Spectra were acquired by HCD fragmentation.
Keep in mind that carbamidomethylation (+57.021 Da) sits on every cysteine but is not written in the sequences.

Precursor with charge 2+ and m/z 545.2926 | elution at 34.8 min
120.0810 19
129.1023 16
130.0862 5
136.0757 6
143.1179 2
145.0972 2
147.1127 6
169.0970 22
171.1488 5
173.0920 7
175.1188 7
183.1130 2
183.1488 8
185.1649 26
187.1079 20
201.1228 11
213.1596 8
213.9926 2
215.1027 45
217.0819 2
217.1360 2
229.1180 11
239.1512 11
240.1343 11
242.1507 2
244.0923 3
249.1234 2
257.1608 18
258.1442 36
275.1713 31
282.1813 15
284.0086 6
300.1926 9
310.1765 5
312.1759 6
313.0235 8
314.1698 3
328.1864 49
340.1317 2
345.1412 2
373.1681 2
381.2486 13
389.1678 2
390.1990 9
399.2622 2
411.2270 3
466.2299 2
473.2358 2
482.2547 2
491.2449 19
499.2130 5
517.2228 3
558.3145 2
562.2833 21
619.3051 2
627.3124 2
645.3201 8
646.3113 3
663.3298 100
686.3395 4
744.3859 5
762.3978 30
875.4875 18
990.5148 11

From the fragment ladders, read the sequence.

The precursor at m/z 545.2926 with charge 2+ has a neutral mass of 1088.571 Da.

Take water plus a proton (19.018) as the start and read the y series from the C-terminus:
y1 147.1127: +128.0949 = K
y2 275.1713: +128.0586 = Q
y3 390.1990: +115.0277 = D
y4 491.2449: +101.0459 = T
y5 562.2833: +71.0384 = A
y6 663.3298: +101.0465 = T
y7 762.3978: +99.0680 = V
y8 875.4875: +113.0897 = L/I
y9 990.5148: +115.0273 = D
Last y ion to whole peptide (MH+): 99.06 = V

The b ions, taken from the N-terminus, build up from a proton (1.007):
b2 215.1027: +214.0954 = maybe D + V; order not shown
b3 328.1864: +113.0837 = L/I

The peptide matched here is VDLVTATDQK; its mass is calculated as 1088.571 Da. Telling L from I takes more than these masses.

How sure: high, 99%
Interpreted peaks: 663.3298 y6; 328.1864 b3; 215.1027 b2; 258.1442 y2-NH3; 275.1713 y2; 762.3978 y7; 185.1649 internal-LV-CO; 562.2833 y5; 187.1079 a2; 491.2449 y4; 257.1608 y2-H2O; 875.4875 y8; 129.1023 y1-H2O; 229.1180 internal-DL; 201.1228 internal-VT; 990.5148 y9; 390.1990 y3; 300.1926 a3; 645.3201 y6-H2O; 213.1596 internal-LV; 173.0920 internal-TA; 147.1127 y1; 744.3859 y7-H2O; 130.0862 y1-NH3; 310.1765 b3-H2O; 244.0923 internal-DQ; 345.1412 internal-TDQ; 389.1678 internal-TATD; 183.1130 internal-VT-H2O; 145.0972 internal-TA-CO; 217.0819 internal-TD; 373.1681 y3-NH3; 473.2358 y4-H2O